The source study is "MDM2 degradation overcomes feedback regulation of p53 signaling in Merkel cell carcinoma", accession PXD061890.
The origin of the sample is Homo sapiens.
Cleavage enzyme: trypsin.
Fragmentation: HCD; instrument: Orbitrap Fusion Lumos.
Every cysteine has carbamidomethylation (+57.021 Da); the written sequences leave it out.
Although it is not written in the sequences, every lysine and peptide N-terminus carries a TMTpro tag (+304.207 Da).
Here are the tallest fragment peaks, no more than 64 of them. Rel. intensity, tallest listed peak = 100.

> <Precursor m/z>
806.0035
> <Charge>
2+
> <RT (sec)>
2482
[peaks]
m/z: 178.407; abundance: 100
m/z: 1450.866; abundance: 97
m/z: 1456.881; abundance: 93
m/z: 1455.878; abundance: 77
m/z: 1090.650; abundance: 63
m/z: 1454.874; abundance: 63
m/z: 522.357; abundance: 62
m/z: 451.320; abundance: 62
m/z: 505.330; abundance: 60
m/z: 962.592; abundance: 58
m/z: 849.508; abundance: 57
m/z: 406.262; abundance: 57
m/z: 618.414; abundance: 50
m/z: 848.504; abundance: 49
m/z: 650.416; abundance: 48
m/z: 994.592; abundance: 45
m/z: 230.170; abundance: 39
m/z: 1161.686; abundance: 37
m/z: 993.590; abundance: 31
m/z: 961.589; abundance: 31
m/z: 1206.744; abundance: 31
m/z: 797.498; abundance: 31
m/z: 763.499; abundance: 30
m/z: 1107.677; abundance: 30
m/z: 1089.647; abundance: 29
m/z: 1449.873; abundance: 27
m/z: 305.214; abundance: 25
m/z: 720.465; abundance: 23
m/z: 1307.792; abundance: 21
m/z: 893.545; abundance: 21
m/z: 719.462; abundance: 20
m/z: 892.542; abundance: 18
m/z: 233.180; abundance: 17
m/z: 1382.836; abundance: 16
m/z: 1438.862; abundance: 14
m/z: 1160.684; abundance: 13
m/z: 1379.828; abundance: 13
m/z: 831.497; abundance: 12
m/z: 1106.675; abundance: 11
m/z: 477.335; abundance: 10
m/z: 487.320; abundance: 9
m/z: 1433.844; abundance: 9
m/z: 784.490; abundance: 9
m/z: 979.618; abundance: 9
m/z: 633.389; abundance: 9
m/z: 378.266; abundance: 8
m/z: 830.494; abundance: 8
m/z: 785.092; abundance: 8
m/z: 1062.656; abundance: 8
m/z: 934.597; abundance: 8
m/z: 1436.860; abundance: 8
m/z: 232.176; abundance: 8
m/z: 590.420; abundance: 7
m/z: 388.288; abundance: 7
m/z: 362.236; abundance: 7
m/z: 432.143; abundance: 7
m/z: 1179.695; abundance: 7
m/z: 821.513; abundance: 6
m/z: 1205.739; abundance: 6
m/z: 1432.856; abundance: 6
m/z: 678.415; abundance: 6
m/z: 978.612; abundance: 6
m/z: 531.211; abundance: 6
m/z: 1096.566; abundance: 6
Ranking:
#1 TVLTELQAK (confidence 99%)
PTMs: only the fixed ones | Elemental formula: C60[13C]14H129N13[15N]4O21 | Matched intensity: 37% | Bonds covered: 8 of 8 | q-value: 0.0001 | Protein match: Activating transcription factor 7-interacting protein 1 (ATF7IP, Q6VMQ6) | Location: 637-645 | Organism: Homo sapiens | Measured neutral mass: 1609.992 Da
Fragment assignments: 522.36 [y2]; 451.32 [y1]; 505.33 [b2]; 406.26 [b1]; 618.41 [b3]; 848.50 [b5]; 650.42 [y3]; 993.59 [y6]; 961.59 [b6]; 763.50 [y4]; 1089.65 [b7]; 305.21 [intact tag]; 719.46 [b4]; 892.54 [y5]; 1160.68 [b8]; 1106.68 [y7]; 477.34 [a2]; 487.32 [b2-H2O]; 633.39 [y3-NH3]; 378.27 [a1]; 830.49 [b5-H2O]; 590.42 [a3]; 1205.74 [y8]